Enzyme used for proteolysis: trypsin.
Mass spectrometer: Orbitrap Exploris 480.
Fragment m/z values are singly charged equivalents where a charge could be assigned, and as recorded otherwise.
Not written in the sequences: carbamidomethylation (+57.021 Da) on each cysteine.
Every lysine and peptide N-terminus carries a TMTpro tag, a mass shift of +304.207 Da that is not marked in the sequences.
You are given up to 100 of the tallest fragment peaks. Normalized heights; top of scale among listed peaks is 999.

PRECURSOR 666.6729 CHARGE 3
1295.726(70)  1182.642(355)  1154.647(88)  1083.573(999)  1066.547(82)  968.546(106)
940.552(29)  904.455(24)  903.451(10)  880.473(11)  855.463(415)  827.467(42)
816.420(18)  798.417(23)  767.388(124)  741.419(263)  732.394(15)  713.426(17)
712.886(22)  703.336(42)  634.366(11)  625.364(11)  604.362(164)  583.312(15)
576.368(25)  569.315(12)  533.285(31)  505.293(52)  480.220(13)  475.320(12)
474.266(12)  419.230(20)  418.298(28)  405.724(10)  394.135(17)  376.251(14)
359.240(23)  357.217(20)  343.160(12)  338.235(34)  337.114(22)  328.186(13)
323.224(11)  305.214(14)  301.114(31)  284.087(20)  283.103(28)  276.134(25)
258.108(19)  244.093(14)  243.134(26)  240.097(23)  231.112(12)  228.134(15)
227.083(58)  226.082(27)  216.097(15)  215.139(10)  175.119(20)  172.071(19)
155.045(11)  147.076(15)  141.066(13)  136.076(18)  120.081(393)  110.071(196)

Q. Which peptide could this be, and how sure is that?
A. AEFDLNTSINDDAIR
Reliability: 99%

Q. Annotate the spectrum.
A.
y1	175.12
y3	359.24
y4	474.27
y6	703.34
y7	816.42
y8	903.45
b1	376.25
b2	505.29
b4	767.39
b5	880.47
imm F	120.08
whole tag	305.21

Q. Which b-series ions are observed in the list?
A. b1, b2, b4 and b5.